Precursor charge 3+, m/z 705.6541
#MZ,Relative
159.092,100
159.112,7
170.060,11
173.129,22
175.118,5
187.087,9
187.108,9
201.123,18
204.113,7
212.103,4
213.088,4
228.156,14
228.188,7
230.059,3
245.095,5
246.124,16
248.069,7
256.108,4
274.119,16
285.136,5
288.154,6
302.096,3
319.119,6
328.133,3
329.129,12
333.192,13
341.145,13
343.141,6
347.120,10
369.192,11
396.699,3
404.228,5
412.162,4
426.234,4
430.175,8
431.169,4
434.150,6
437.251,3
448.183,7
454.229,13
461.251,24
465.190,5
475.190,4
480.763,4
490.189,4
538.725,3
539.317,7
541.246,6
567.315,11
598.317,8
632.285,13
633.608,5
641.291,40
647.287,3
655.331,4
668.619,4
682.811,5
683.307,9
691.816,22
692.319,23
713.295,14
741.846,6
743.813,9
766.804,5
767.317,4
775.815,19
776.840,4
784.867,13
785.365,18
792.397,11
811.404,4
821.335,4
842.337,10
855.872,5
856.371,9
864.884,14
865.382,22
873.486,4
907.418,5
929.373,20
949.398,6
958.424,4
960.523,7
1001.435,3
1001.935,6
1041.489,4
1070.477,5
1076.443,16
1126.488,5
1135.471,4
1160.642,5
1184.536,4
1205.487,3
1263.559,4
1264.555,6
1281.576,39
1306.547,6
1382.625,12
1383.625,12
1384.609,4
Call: ISWC[+57.0215]SVTPNYDHH[+57.0215]GAWK
Estimated probability: 55%
Runners-up: ISWC[+57.0215]SVTPNYDH[+57.0215]HGAWK (20%)
Explained peaks (first sequence): 333.192: y2 +WK, 404.228: y3 +A, 461.251: y4 +G, 655.331: y5 +H[+57.0215], 792.397: y6 +H, 396.699: y6^2, 907.418: y7 +D, 1070.477: y8 +Y, 1281.576: y10 +PN, 641.291: y10^2, 1382.625: y11 +T, 691.816: y11^2, 784.867: y13^2 +SV, 864.884: y14^2 +C[+57.0215], 1001.435: y16^2 +SW, 201.123: b2 +IS, 856.371: b14^2, 1263.559: y10-18, 1264.555: y10-17, 632.285: y10-18^2, 682.811: y11-18^2, 683.307: y11-17^2, 855.872: y14-18^2, 369.192: b3-18, 1306.547: b11-17, 173.129: a2, 159.112: SV-28 internal, 187.108: SV internal, 212.103: PN internal, 230.059: C[+57.0215]S-18 internal, 246.124: SW-28 internal, 248.069: C[+57.0215]S internal, 256.108: SW-18 internal, 274.119: SW internal, 288.154: SVT internal, 347.120: WC[+57.0215] internal, 434.150: SWC[+57.0215] internal, 448.183: C[+57.0215]SVT internal, 821.335: PNYDHH[+57.0215] internal, 159.092: W immonium, 692.319: y11^2 13C, 785.365: y13^2 13C, 865.382: y14^2 13C, 1001.935: y16^2 13C, 1383.625: y11 13C

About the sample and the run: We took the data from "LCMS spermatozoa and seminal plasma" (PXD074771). Sample origin: Equus caballus. Paired proteomic comparison of seminal plasma and spermatozoa fractions obtained from the same ejaculates of adult stallions. The aim is to compare abundance-based functional specialization between the two semen compartments. Experimental condition: material: spermatozoa (semen pellet). Protein digestion was performed with trypsin. For these measurements the instrument was Q Exactive HF and fragmentation was done by HCD.